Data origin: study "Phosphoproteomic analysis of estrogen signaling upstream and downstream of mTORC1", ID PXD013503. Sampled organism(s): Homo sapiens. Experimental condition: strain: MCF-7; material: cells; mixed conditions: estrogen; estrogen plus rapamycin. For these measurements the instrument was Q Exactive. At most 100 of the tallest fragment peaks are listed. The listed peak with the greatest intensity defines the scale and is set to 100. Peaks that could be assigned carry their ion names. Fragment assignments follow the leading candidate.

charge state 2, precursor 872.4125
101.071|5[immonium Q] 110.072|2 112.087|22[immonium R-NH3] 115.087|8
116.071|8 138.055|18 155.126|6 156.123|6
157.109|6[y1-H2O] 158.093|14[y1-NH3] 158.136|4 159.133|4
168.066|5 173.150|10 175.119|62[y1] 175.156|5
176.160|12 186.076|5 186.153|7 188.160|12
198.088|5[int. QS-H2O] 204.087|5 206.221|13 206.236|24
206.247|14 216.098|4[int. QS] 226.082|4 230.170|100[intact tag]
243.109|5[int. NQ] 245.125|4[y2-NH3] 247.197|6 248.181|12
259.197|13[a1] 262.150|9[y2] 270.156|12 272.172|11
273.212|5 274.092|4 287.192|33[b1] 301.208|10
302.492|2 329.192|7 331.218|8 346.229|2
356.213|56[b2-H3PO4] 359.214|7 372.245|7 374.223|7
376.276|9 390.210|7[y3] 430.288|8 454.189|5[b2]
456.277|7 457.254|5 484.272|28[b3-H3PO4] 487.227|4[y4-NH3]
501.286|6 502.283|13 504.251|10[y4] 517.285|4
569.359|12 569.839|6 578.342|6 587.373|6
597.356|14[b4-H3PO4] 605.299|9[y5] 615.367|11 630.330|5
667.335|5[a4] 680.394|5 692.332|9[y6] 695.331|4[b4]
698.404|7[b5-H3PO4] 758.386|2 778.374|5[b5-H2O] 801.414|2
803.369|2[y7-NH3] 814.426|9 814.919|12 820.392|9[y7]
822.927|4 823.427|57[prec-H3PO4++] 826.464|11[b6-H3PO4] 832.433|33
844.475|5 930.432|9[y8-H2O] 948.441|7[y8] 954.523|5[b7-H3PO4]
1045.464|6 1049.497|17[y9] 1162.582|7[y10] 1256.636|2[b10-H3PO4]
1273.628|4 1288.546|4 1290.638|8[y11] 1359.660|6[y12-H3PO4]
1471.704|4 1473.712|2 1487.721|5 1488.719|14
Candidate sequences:
1. [TMT6plex]-GS[Phospho]QITQQSTNQSR [0.99]
Monoisotopic mass: 1742.8151 Da; Organism: Homo sapiens; Measured neutral mass: 1742.810 Da; Order not fixed by the main ion series: none